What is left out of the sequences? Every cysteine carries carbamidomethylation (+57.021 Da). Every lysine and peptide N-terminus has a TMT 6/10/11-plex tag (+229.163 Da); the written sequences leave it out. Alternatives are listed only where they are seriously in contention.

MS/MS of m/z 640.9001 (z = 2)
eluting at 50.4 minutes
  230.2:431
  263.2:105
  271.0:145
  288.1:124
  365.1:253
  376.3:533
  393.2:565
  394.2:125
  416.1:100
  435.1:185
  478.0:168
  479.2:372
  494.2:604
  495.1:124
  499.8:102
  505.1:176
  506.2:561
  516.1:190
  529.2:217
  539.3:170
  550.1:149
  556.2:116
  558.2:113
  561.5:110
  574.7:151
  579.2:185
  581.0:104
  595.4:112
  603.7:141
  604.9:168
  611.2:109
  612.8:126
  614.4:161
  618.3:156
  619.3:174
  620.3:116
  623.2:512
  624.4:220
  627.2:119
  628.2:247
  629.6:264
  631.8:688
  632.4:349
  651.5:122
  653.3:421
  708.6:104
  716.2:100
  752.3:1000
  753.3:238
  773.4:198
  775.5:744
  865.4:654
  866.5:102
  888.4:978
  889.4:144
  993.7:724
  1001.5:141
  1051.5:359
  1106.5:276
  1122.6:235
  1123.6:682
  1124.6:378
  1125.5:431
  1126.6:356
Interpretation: YLFVLQLR
How sure: confident
PTMs: only the fixed ones | Theoretical neutral mass: 1279.7855 Da | Matched intensity: 46% | Bonds covered: 7 of 7 | Source protein: Band 4.1-like protein 4B (EPB41L4B, Q9H329) | Position in protein: 179-186
What each peak is: 288.1 y2+ +LR, 416.1 y3+ +Q, 529.2 y4+ +L, 628.2 y5+ +V, 775.5 y6+ +F, 888.4 y7+ +L, 393.2 b1+ +Y, 506.2 b2+ +L, 653.3 b3+ +F, 752.3 b4+ +V, 865.4 b5+ +L, 993.7 b6+ +Q, 1106.5 b7+ +L, 271.0 y2-NH3+, 365.1 a1+, 631.8 precursor-H2O++, 394.2 b1+ isotope, 753.3 b4+ isotope, 866.5 b5+ isotope, 889.4 y7+ isotope

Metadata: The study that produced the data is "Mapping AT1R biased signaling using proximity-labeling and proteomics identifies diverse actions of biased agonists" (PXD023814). Origin (species): Homo sapiens. Recorded for this sample: material: cells (streptavidin-enriched proximity-labeled proteins); genotype: doxycycline-inducible AT1R-APEX overexpression; extract: biotin-streptavidin enrichment; method: TMT multiplexed labeling, Orbitrap. Protein digestion was performed with trypsin. Frag. method: CID. Fragment m/z values are accurate only to about 0.5.